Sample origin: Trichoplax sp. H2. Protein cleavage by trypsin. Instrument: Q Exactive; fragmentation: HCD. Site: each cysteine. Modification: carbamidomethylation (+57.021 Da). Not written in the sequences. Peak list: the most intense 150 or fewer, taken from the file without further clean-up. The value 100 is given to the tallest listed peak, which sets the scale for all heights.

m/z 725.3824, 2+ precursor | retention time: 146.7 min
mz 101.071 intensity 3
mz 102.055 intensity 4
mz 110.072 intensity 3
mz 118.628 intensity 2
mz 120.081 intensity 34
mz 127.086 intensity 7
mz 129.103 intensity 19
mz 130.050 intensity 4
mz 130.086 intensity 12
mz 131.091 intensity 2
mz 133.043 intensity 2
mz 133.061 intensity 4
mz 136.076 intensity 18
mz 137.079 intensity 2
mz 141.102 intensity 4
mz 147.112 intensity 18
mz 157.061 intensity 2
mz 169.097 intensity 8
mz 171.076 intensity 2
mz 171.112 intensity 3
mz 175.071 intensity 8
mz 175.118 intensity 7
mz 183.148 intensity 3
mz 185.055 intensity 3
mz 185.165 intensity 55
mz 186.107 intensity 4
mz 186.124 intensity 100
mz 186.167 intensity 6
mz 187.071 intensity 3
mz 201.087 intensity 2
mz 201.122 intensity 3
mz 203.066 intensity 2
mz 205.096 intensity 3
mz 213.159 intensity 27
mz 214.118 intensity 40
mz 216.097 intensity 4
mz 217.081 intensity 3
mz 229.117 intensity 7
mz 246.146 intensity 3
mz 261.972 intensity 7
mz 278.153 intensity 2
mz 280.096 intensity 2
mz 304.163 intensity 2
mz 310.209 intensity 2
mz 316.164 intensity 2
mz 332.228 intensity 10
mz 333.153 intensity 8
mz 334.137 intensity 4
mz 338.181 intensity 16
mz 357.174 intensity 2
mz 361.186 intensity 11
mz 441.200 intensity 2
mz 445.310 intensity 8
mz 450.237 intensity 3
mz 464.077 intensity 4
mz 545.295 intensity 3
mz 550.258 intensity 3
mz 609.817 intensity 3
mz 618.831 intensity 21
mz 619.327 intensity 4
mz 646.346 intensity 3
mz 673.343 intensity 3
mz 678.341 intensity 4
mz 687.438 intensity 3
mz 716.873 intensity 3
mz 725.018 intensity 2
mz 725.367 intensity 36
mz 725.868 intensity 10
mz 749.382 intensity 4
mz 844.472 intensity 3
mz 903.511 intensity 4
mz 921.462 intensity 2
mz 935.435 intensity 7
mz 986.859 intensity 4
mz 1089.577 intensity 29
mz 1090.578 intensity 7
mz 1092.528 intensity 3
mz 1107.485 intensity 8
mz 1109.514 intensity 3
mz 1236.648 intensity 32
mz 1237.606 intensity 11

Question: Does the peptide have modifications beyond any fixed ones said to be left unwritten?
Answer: The answer is no.

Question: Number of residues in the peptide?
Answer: The peptide has 13 residues.

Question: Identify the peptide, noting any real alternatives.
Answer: NVFGETDEIIGKK [secure]

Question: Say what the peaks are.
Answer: imm(E) at 102.06, imm(F) at 120.08, y1-H2O at 129.10, y1-NH3 at 130.09, y1-NH3 13C at 131.09, y1 at 147.11, int. IG at 171.11, a2 at 186.12, int. GE at 187.07, int. FG at 205.10, b2 at 214.12, int. TD at 217.08, int. VFG at 304.16, y3 at 332.23, int. FGE at 334.14, b3 at 361.19, y4 at 445.31, y10(2+) at 545.30, y11-H2O(2+) at 609.82, y11(2+) at 618.83, y11(2+) 13C at 619.33, y6 at 687.44, p-NH3(2+) at 716.87, y8 at 903.51, y10 at 1089.58, y10 13C at 1090.58, y11 at 1236.65

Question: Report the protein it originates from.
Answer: Triosephosphate isomerase (TRIADDRAFT_38509, B3SCI7, Trichoplax adhaerens), residues 100 to 112.

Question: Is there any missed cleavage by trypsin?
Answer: It contains 1, located after K12.

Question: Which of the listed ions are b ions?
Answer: b2 and b3.